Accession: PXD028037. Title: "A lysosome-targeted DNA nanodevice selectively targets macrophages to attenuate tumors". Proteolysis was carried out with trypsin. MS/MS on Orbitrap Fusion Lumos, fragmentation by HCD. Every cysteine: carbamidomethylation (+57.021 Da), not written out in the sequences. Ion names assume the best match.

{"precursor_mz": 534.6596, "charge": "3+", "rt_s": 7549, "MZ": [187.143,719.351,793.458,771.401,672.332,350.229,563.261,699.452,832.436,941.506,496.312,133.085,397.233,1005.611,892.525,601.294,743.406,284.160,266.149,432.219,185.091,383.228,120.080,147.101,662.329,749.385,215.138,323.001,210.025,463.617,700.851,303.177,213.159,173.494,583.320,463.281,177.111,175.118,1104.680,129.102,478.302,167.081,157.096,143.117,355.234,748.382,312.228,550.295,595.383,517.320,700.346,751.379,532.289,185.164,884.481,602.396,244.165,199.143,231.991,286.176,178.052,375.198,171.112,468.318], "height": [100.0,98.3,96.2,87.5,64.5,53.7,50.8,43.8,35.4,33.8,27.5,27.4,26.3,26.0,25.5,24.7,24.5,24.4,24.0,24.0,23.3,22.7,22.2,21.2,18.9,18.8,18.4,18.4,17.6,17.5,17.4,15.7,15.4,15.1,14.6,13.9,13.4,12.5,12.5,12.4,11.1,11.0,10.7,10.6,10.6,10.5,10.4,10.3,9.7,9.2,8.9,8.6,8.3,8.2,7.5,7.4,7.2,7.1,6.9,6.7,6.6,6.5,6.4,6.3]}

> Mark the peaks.
129.102  y1-H2O
187.143  a2
215.138  b2
244.165  y2
266.149  internal-PSV-H2O
284.160  internal-PSV
286.176  internal-SVV
312.228  internal-VVL
383.228  internal-PSVV
397.233  y7++
463.281  y13+++
463.617  y13+++ iso1
496.312  internal-PSVVL
550.295  internal-PLHTT
583.320  y5
595.383  internal-PSVVLV
793.458  y7
892.525  y8
1005.611  y9
1104.680  y10

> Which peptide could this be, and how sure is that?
{"TLPSVVLVPLHTTPK": "99%"}
Probable second peptide in the scan: TRDLDAVLGVMEGAR, charge 3, m/z 534.95; its peaks: y1 175.118, y3 303.177, y4 432.219, y5 563.261, b5 601.294, y6 662.329, b6 672.332, y7 719.351, b7 771.401, y8 832.436, b8 884.481, b9 941.506